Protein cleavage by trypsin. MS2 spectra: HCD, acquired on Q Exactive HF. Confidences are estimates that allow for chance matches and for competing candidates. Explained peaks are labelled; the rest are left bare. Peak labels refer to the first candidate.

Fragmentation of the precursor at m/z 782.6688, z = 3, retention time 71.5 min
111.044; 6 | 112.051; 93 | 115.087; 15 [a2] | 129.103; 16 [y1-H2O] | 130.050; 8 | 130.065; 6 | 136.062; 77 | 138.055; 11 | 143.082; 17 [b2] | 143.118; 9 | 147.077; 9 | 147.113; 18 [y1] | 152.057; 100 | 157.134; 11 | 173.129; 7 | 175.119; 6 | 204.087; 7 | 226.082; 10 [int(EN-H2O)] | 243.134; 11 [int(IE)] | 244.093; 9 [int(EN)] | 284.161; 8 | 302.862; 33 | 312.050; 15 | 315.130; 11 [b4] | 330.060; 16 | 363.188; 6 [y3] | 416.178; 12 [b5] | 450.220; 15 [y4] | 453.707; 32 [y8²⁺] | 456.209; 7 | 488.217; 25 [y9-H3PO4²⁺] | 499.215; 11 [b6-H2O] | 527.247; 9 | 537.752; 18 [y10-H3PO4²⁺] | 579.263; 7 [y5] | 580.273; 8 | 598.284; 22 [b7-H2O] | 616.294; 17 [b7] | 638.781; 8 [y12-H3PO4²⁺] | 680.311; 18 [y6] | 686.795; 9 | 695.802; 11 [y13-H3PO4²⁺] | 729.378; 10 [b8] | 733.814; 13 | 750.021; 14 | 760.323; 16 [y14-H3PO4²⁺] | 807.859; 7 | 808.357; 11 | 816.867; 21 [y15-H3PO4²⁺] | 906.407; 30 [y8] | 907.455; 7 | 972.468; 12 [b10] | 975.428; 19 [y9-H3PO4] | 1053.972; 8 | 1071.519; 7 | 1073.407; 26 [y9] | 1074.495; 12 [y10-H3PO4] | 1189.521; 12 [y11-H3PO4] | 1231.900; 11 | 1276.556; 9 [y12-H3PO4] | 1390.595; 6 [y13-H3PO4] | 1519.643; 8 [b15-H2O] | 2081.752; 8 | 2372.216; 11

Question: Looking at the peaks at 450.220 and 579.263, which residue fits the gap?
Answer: The interval measures 129.043 and matches glutamate (E), residue mass 129.043.

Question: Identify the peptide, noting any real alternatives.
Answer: {"AAGDTTVIENSDVS(+79.97)PETESSEK": "99%"}

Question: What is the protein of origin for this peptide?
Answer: Kinectin (KTN1, Q86UP2), residues 1300 to 1321.

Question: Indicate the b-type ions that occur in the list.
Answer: b2, b4, b5, b7, b8 and b10.

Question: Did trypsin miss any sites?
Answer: The peptide contains none.

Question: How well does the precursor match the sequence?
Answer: Error in ppm: +2.1 (calculated m/z 782.6671).